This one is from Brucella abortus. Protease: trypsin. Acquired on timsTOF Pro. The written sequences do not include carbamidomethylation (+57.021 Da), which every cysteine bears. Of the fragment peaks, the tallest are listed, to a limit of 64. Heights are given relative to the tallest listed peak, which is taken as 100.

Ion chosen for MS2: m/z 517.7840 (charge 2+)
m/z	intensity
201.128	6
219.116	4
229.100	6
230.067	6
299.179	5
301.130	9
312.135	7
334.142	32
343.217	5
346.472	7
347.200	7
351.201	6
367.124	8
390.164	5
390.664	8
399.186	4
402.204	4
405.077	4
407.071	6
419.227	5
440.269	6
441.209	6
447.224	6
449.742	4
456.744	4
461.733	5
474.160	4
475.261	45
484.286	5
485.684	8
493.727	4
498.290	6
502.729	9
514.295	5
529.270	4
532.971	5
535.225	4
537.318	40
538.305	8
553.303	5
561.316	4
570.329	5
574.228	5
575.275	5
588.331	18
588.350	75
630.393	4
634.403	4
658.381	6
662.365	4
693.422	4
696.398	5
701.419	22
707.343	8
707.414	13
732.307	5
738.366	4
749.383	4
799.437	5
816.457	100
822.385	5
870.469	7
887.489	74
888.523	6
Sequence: FADLLQTAR
Conf.: secure, 99%
Next best: none close
PTMs: none
Calculated monoisotopic mass: 1033.5556 Da
Precursor mass error: -2.1 ppm
Cleavages seen: 6 of 8
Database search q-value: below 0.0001
Taxon: Brucella abortus
Measured neutral mass: 1033.553 Da
Residues whose order the peaks leave open: T7-R9
Assigned peaks:
mz,ion
816.46,y7+
588.35,y5+
887.49,y8+
475.26,y4+
334.14,b3+
701.42,y6+
347.20,y3+
870.47,y8-NH3+
447.22,b4+
799.44,y7-NH3+
419.23,a4+
570.33,y5-H2O+
219.12,b2+